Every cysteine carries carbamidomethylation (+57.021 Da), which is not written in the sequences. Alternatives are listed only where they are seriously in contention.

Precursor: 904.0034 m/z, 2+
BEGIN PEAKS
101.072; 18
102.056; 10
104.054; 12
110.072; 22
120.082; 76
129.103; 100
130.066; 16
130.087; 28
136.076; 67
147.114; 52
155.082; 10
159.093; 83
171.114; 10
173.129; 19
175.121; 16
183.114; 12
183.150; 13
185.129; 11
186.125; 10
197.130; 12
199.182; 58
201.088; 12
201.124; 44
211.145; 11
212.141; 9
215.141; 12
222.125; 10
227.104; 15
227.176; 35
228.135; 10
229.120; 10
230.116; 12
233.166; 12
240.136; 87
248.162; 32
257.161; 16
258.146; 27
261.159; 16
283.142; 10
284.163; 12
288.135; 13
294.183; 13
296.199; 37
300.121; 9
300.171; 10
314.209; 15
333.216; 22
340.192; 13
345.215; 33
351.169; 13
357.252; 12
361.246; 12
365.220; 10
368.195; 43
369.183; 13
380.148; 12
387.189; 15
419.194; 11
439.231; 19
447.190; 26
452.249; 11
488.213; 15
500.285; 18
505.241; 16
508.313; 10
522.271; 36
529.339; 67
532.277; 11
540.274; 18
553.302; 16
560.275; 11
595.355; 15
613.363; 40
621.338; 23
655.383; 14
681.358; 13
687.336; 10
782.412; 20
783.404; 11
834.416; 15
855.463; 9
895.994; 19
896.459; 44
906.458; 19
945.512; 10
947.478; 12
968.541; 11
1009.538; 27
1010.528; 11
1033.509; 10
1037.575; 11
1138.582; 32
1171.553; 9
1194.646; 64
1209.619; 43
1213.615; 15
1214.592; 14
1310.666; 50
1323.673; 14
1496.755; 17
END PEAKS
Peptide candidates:
#1 LIEKEPELAEFFITK - 99%
Molecular formula: C86H135N17O25
Calculated monoisotopic mass: 1805.9815 Da
Bond coverage: 10 of 14
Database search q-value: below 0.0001
Source protein: AP-1 complex subunit gamma (APL4, A0A1D8PSB0)
Location: 163-177
Protein's organism: Candida albicans
Neutral mass: 1805.992 Da
Order not shown by the fragments: E3-K4, P6-E7, A9-E10
Peaks accounted for:
y1-H2O	129.103
imm. F	120.082
y10	1194.646
a2	199.182
y1	147.114
b5	613.363
b2	227.176
y2	248.162
y1-NH3	130.087
y13-NH3 2+	782.412
internal EKE	387.189
b5-H2O	595.355
y11	1323.673
y5	655.383
y3	361.246
y8	968.541
y4	508.313
imm. E	102.056
internal PELAEF	687.336
y7	855.463

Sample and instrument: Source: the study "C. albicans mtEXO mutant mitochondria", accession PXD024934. Sample origin: Candida albicans. Experimental condition: material: isolated mitochondria; extract: FASP trypsin digest. The proteins were cleaved with trypsin. Instrument = LTQ Orbitrap Elite; fragmentation = HCD.